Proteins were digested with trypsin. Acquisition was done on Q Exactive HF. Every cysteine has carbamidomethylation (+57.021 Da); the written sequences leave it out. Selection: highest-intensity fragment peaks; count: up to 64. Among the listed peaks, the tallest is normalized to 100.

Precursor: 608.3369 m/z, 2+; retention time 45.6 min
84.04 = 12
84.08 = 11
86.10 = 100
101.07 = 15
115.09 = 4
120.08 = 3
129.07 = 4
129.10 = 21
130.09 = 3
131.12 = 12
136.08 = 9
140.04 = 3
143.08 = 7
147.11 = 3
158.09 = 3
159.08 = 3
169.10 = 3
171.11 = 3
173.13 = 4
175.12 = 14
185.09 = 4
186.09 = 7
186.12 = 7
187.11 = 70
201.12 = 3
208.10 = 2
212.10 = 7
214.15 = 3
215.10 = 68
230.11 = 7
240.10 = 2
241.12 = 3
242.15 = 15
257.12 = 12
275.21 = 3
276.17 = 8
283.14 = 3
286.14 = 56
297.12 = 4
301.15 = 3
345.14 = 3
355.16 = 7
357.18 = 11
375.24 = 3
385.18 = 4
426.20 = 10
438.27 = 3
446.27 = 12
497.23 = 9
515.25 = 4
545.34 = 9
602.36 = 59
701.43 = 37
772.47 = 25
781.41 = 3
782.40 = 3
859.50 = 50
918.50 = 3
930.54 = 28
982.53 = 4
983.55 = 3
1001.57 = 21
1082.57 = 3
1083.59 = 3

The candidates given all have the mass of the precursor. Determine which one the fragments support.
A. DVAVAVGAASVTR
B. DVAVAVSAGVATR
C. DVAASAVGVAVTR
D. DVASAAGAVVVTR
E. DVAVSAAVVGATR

DVAASAVGVAVTR, listed as C.

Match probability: 99%
Peak annotations:
115.09,int AA-CO
143.08,int AA
158.09,y1-NH3
159.08,int AS
171.11,int VA
173.13,int VT-CO
175.12,y1
187.11,a2
201.12,int VT
212.10,int AAS-H2O
215.10,b2
230.11,int AAS
242.15,int VAA
276.17,y2
286.14,b3
301.15,int AASA
357.18,b4
375.24,y3
426.20,b5-H2O
446.27,y4
497.23,b6-H2O
515.25,b6
545.34,y5
602.36,y6
701.43,y7
772.47,y8
859.50,y9
930.54,y10
1001.57,y11